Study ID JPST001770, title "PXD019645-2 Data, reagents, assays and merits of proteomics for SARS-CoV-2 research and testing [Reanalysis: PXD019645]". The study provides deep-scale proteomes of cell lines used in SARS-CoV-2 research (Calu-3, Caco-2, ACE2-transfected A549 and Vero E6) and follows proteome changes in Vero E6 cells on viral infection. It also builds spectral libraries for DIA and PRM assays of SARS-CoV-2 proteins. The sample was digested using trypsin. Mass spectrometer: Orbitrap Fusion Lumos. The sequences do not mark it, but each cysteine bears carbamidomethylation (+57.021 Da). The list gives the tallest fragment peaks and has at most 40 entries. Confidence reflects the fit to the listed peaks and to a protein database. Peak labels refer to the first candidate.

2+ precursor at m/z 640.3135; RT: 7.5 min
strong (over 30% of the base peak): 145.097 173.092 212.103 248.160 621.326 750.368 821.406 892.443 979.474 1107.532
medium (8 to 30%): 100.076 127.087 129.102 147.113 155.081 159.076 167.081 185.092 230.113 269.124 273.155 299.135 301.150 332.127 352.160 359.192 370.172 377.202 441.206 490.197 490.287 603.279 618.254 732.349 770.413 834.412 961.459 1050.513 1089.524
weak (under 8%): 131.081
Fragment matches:
147.113,y1 +K
248.160,y2 +T
377.202,y3 +E
490.287,y4 +I
621.326,y5 +M
750.368,y6 +E
821.406,y7 +A
892.443,y8 +A
979.474,y9 +S
1050.513,y10 +A
1107.532,y11 +G
173.092,b2 +AT
230.113,b3 +G
301.150,b4 +A
129.102,y1-H2O
359.192,y3-H2O
961.459,y9-H2O
1089.524,y11-H2O
155.081,b2-H2O
212.103,b3-H2O
370.172,b5-H2O
441.206,b6-H2O
145.097,a2
273.155,a4
131.081,TG-CO internal
159.076,TG internal
332.127,AEM internal
Peptide matches:
  ATGASAAEMIETK, 99%
Modifications: none
Chemical formula: C52H90N14O21S
Theoretical neutral mass: 1278.6126 Da
Intensity explained: 87%
Bonds covered: 11 of 12
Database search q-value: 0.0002
Precursor neutral mass: 1278.612 Da